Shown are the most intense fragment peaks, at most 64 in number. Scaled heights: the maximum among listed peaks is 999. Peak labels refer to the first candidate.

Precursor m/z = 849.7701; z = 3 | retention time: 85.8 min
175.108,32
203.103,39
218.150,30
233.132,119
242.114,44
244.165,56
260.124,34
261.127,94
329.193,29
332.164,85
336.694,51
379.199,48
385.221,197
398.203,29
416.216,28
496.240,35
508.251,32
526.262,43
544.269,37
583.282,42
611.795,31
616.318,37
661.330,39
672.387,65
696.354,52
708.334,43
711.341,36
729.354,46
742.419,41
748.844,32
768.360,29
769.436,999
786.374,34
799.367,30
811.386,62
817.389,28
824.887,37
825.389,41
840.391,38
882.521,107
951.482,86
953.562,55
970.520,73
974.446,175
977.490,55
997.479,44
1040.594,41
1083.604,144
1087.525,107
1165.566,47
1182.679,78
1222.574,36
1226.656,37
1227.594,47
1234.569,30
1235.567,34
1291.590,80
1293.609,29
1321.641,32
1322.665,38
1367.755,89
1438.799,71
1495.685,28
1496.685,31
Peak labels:
ion	m/z
y6	672.387
y6^2	336.694
y7 +P	769.436
y7^2	385.221
y8 +L	882.521
y9 +A	953.562
y10 +S	1040.594
y12 +DA	1226.656
b5	416.216
b7 +GA	544.269
b10 +GGA	729.354
b11 +G	786.374
b14 +PGG	997.479
b16 +PA	1165.566
b17 +G	1222.574
b18 +V	1321.641
b5-18	398.203
b7-18	526.262
b8-18	583.282
b10-18	711.341
b11-18	768.360
Hits: {"GSTGLGAGGAGPGGPAGVDASALPPPVGFR": 0.90}
PTMs: none
Theoretical neutral mass: 2546.2877 Da
Error: +0.3 ppm
Explained intensity: 46%
Bond coverage: 13 of 29
Protein match: Zinc finger and BTB domain-containing protein 4 (ZBTB4, Q9P1Z0)
Residues: 264-293
Taxon: Homo sapiens
Measured neutral mass: 2546.288 Da
Stretches of unproven order: G1-L5, G6-A7, G8-A10, P12-G14, P15-A16, D19-A20, P25-R30

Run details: The specimen is from Homo sapiens. Sample conditions: strain: U2OS; treatment: hydroxyurea; time: 24 h; extract: His10-SUMO-2 conjugate purification (denaturing). Proteins were cut into peptides with trypsin. Method used for fragmentation: HCD.